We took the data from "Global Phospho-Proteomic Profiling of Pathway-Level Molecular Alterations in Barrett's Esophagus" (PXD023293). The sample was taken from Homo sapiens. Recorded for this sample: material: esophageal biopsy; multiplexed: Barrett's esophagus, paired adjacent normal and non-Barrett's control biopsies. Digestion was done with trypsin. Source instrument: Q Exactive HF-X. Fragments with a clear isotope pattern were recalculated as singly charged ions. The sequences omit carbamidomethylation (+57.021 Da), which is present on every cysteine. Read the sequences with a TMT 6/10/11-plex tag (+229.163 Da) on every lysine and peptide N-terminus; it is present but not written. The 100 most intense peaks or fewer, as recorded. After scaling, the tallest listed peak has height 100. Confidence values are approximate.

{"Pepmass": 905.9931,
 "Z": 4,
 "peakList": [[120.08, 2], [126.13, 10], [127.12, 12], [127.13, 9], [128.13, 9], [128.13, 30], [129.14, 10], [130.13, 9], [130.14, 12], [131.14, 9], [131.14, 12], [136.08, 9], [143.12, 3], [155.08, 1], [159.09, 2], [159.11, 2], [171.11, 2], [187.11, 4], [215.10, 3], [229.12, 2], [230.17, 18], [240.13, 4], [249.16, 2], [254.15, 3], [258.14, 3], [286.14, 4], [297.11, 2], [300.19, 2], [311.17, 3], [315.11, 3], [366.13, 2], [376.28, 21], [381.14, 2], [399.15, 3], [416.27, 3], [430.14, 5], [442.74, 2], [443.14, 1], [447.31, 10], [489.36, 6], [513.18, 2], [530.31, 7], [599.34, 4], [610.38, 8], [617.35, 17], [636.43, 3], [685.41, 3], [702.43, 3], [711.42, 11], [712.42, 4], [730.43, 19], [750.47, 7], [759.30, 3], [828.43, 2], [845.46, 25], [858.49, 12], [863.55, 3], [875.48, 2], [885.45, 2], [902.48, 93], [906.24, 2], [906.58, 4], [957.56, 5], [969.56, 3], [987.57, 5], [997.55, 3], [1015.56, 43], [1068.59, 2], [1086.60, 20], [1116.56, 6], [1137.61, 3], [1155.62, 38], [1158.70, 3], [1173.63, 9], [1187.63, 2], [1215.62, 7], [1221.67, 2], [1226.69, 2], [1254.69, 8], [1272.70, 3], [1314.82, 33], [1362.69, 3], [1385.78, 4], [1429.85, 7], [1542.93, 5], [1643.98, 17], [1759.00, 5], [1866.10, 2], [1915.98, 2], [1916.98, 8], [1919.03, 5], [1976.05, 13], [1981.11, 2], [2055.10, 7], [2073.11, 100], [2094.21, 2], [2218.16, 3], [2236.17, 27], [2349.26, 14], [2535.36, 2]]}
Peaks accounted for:
376.28: y1
447.31: y2
610.38: y3
711.42: y4
858.49: y5
957.56: y6
1314.82: y7
1429.85: y8
1542.93: y9
1643.98: y10
1759.00: y11
1919.03: y12
1976.05: y13
2073.11: y14
2236.17: y15
2349.26: y16
2535.36: y18
416.27: b2
530.31: b3
617.35: b4
730.43: b5
845.46: b6
902.48: b7
1015.56: b8
1086.60: b9
1173.63: b10
1272.70: b11
1385.78: b12
2055.10: y14-H2O
2218.16: y15-H2O
599.34: b4-H2O
828.43: b6-NH3
885.45: b7-NH3
997.55: b8-H2O
1068.59: b9-H2O
1155.62: b10-H2O
1254.69: b11-H2O
702.43: a5
987.57: a8
143.12: GL-CO internal
155.08: PG internal
159.11: SV-CO internal
171.11: GL internal
187.11: SV internal
229.12: LD internal
240.13: ASV-H2O internal
258.14: ASV internal
286.14: LDG internal
300.19: SVL internal
315.11: PGC internal
430.14: PGCD internal
120.08: F immonium
136.08: Y immonium
230.17: intact tag
126.13: reporter
127.12: reporter
127.13: reporter
128.13: reporter
128.13: reporter
129.14: reporter
130.13: reporter
130.14: reporter
131.14: reporter
131.14: reporter
Possible peptides:
  SVNSLDGLASVLYPGCDTLDKVFTYAK	confident, 99%
Molecular formula: C155[13C]12H265N34[15N]3O49S | Calculated mass: 3619.9416 Da | Protein match: Fatty acid CoA ligase Acsl3 (ACSL3, O95573) | Taxon: Homo sapiens